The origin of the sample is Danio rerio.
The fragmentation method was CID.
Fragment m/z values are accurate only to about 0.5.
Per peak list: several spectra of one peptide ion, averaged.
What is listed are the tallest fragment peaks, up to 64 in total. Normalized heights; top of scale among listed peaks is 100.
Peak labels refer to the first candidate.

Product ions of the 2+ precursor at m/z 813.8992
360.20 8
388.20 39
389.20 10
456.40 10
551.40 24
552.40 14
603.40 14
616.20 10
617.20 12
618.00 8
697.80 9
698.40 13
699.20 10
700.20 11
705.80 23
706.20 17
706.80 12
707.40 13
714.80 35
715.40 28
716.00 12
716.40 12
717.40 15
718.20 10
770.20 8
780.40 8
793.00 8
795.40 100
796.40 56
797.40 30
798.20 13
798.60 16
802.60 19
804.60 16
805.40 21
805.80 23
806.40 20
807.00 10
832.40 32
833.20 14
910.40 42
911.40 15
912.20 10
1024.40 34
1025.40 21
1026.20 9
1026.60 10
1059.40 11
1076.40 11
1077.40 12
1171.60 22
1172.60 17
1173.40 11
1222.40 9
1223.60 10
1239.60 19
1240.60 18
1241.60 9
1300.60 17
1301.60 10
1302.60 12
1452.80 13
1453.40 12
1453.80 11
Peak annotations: 388.20 = y4, 551.40 = y5 +Y, 698.40 = y6 +F, 795.40 = y7 +P, 910.40 = y8 +D, 1024.40 = y9 +N, 1171.60 = y10 +F, 1300.60 = y11 +E, 714.80 = y12²⁺ +Q, 456.40 = b4, 603.40 = b5 +F, 717.40 = b6 +N, 832.40 = b7 +D, 1076.40 = b9 +PF, 1239.60 = b10 +Y, 1452.80 = b13 +GGV, 1059.40 = b9-NH3, 389.20 = y4 13C, 796.40 = y7 13C, 1025.40 = y9 13C, 1172.60 = y10 13C, 1240.60 = b10 13C, 1301.60 = y11 13C
Best match: VVQEFNDPFYGGVR, 0.99
Formula: C75H107N19O22
Calculated monoisotopic mass: 1625.7838 Da
Intensity explained: 52%
Stretches of unproven order: G11-V13